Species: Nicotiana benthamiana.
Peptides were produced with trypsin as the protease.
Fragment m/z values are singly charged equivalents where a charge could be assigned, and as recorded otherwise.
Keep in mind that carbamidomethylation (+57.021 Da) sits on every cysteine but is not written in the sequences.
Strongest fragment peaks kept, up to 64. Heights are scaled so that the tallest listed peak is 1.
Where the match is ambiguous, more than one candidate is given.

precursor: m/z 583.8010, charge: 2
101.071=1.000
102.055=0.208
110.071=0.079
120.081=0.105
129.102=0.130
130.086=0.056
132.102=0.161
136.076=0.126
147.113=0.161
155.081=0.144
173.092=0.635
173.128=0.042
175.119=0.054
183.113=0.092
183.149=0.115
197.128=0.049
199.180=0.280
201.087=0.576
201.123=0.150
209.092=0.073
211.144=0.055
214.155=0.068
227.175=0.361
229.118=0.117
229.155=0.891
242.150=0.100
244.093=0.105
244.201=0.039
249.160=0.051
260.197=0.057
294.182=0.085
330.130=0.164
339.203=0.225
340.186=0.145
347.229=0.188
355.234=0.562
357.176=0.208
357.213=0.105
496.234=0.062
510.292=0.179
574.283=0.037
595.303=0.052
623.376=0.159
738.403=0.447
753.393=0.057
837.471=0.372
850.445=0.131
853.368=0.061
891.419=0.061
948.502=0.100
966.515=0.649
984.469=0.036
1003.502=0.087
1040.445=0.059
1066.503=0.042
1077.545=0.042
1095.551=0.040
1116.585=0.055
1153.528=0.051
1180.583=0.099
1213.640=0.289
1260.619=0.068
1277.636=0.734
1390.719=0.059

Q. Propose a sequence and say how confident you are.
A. AEEVDLYSLK [confident, 99%]

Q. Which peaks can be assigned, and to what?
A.
y1 147.113
y2 260.197
y3 347.229
y4 510.292
y5 623.376
y6 738.403
y7 837.471
y8 966.515
y9 1095.551
b2 201.087
b3 330.130
y1-H2O 129.102
y1-NH3 130.086
y8-H2O 948.502
y9-H2O 1077.545
a2 173.092
imm. E 102.055
imm. Y 136.076